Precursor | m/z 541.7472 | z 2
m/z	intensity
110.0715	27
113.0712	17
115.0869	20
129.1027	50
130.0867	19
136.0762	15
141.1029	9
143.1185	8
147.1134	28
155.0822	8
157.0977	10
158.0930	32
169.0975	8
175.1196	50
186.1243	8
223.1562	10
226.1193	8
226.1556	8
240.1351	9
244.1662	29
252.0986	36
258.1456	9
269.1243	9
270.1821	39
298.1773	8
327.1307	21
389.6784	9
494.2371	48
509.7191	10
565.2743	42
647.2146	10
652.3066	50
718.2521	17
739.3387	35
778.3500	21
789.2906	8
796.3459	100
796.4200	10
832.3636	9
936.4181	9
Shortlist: {"(carb)-SRGSSAGFDR": "90%"}
Molecular formula: C42H67N17O17; Precursor mass error: -9.4 ppm; Protein: Proteasome subunit alpha type-6 (PSMA6, P60900); Species: Homo sapiens; Residues whose order the peaks leave open: S1-G3, G7-D9
Annotation:
110.0715	27	none
113.0712	17	none
115.0869	20	none
129.1027	50	none
130.0867	19	none
136.0762	15	none
141.1029	9	none
143.1185	8	none
147.1134	28	none
155.0822	8	none
157.0977	10	none
158.0930	32	y1-NH3
169.0975	8	none
175.1196	50	y1
186.1243	8	none
223.1562	10	none
226.1193	8	none
226.1556	8	none
240.1351	9	none
244.1662	29	none
252.0986	36	none
258.1456	9	none
269.1243	9	none
270.1821	39	none
298.1773	8	none
327.1307	21	none
389.6784	9	y8-H2O^2
494.2371	48	y4
509.7191	10	none
565.2743	42	y5
647.2146	10	none
652.3066	50	y6
718.2521	17	none
739.3387	35	y7
778.3500	21	y8-H2O
789.2906	8	none
796.3459	100	none
796.4200	10	none
832.3636	9	none
936.4181	9	none

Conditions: The sample material stems from Homo sapiens. Recorded for this sample: clinical group: histologically normal; time: adult; material: retina; extract: SDS-PAGE gel protein fractionation; method: gel fractionation, LTQ Orbitrap Elite; fraction: 18. Protease used: trypsin. Acquired with HCD fragmentation.